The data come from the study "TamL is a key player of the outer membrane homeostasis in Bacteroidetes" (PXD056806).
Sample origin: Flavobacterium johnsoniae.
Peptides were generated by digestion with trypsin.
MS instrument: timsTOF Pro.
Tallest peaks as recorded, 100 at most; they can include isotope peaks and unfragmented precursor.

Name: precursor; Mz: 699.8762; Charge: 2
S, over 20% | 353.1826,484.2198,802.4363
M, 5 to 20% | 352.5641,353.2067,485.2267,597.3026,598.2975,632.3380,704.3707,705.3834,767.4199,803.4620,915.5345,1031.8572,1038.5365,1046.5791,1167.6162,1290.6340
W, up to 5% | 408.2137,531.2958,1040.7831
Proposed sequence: [Gln->pyro-Glu]-QIQMLVATDVAAR (90%)
Modifications: cyclisation to pyroglutamate on the N-terminus
Formula: C60H103N17O19S
Calculated mass: 1397.7337 Da
Intensity explained: 73%
Backbone bonds with an ion: 5 of 12
Observed mass: 1397.738 Da
Residues the ladder does not order: Q1-Q3, V6-A7, D9-R13
Interpreted peaks: 353.1826 (b3+) | 484.2198 (b4+) | 485.2267 (b4+ isotope) | 531.2958 (y5+) | 597.3026 (b5+) | 632.3380 (y6+) | 767.4199 (b7+) | 802.4363 (y8+) | 915.5345 (y9+) | 1046.5791 (y10+)